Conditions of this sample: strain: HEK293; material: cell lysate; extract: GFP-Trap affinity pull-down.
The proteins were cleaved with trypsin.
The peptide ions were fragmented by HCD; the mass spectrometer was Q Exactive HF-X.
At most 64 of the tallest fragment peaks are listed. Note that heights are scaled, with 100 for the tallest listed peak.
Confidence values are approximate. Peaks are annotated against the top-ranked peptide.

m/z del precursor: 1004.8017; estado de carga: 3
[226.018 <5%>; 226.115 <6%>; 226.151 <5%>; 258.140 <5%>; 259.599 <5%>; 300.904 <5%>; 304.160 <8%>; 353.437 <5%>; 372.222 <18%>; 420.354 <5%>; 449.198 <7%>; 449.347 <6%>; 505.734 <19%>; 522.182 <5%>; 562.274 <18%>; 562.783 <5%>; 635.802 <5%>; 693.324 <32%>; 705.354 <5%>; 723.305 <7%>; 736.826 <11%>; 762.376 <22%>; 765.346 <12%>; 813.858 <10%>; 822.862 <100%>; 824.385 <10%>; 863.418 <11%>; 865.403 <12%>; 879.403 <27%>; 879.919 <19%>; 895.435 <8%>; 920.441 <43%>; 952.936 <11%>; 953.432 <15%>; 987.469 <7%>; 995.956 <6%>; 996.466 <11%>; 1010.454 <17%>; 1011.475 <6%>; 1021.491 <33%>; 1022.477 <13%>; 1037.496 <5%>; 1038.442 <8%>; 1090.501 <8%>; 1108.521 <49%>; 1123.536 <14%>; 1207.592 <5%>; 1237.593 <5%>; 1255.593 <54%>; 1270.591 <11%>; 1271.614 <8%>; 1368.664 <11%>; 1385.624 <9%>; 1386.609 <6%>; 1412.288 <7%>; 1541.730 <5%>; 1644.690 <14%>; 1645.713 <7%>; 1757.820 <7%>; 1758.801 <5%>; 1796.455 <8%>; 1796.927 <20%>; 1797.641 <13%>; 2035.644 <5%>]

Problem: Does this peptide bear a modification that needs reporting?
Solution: None.

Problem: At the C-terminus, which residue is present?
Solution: R = arginine.

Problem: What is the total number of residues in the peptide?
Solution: It contains 29 residues.

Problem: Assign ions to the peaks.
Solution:
  258.140 b(3)
  304.160 y(2)
  505.734 b(10)^2
  562.274 b(11)^2
  635.802 b(12)^2
  693.324 b(13)^2
  705.354 y(6)
  762.376 y(7)
  765.346 b(15)^2
  813.858 b(16)-H2O^2
  822.862 b(16)^2
  824.385 b(8)
  863.418 y(8)
  879.403 b(17)^2
  895.435 b(9)
  920.441 y(9)
  952.936 b(18)^2
  953.432 b(18)^2 isotope
  987.469 b(19)-H2O^2
  996.466 b(19)^2
  1010.454 b(10)
  1021.491 y(10)
  1090.501 y(11)-H2O
  1108.521 y(11)
  1123.536 b(11)
  1237.593 y(12)-H2O
  1255.593 y(12)
  1368.664 y(13)
  1385.624 b(13)
  1757.820 b(17)

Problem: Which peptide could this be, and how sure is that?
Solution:
1. SLGHSRGEADLFDSGDIFSTGTGSQSVER (confidence 99%)

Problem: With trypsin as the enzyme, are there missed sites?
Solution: Cleavage was missed after R6, for a total of 1.